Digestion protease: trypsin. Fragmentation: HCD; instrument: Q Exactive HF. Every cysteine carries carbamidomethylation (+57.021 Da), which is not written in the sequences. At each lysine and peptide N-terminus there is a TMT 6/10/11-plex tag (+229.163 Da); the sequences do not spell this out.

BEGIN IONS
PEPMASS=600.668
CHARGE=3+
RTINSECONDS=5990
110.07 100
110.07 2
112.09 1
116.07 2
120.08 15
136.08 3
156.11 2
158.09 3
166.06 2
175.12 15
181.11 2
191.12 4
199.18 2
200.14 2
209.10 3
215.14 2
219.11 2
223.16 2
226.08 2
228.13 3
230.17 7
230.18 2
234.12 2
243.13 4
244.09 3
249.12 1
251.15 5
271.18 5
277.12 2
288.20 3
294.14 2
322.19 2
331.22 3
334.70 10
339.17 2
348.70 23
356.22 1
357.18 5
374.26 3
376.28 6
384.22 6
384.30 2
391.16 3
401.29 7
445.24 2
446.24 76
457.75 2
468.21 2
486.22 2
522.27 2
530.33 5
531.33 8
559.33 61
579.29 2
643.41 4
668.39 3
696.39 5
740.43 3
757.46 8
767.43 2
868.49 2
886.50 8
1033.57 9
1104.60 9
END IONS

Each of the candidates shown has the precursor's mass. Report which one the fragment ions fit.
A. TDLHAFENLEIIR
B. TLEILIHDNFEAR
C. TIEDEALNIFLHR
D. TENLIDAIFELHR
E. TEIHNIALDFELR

A - TDLHAFENLEIIR. Matches among the b and y ions: 19 for A, 3 for B, 2 for C, 2 for D and 3 for E.

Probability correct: 0.99
Assigned peaks:
H immonium 110.07
R-NH3 immonium 112.09
F immonium 120.08
y1-NH3 158.09
y1 175.12
int. HA-CO 181.11
int. AF-CO 191.12
int. NL-CO 200.14
int. HA 209.10
int. LE-CO 215.14
int. AF 219.11
int. LH-CO 223.16
int. EN-H2O 226.08
int. NL 228.13
tag ion 230.17
int. LE 243.13
int. EN 244.09
int. FE-CO 249.12
int. LH 251.15
y2-NH3 271.18
int. FE 277.12
y2 288.20
int. LHA 322.19
b1 331.22
int. ENL-H2O 339.17
b4(2+) 348.70
int. LEI 356.22
int. ENL 357.18
b5(2+) 384.22
int. FEN 391.16
y3 401.29
b2 446.24
b6(2+) 457.75
int. ENLE 486.22
b7(2+) 522.27
y4 530.33
a3 531.33
b3 559.33
b8(2+) 579.29
y5 643.41
a4 668.39
b4 696.39
y6-NH3 740.43
y6 757.46
b5 767.43
y7-H2O 868.49
y7 886.50
y8 1033.57
y9 1104.60